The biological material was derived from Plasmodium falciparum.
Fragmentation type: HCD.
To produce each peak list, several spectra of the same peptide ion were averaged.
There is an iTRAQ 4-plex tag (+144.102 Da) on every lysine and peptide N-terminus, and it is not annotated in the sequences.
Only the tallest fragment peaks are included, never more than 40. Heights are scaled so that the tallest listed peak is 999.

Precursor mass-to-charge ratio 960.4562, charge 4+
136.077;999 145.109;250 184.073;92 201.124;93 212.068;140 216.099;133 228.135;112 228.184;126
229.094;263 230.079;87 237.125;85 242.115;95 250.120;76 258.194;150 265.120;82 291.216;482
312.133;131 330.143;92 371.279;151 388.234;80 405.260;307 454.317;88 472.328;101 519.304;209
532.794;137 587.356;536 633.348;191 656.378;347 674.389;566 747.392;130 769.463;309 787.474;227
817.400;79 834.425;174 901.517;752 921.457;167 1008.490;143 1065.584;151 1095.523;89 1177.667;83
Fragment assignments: 291.216 = y1 | 405.260 = y2 | 519.304 = y3 | 633.348 = y4 | 747.392 = y5 | 834.425 = y6 | 921.457 = y7 | 1008.490 = y8 | 1095.523 = y9 | 258.194 = b1 | 371.279 = b2 | 472.328 = b3 | 587.356 = b4 | 674.389 = b5 | 787.474 = b6 | 901.517 = b7 | 1177.667 = b9 | 388.234 = y2-NH3 | 817.400 = y6-NH3 | 454.317 = b3-H2O | 656.378 = b5-H2O | 769.463 = b6-H2O | 201.124 = internal SI | 216.099 = internal NT | 228.135 = internal IN | 229.094 = internal NN | 230.079 = internal ND | 237.125 = internal TY-CO | 265.120 = internal TY | 312.133 = internal NNT-H2O | 330.143 = internal NNT | 136.077 = immonium Y | 145.109 = cleaved tag
Peptide call: ILTDSINYLNNTYTASIMNNNDNSSSSNNNNK
Certainty: very strong, 99%
Mods: only the fixed ones | Share of listed intensity explained: 90% | Backbone bonds with an ion: 17 of 31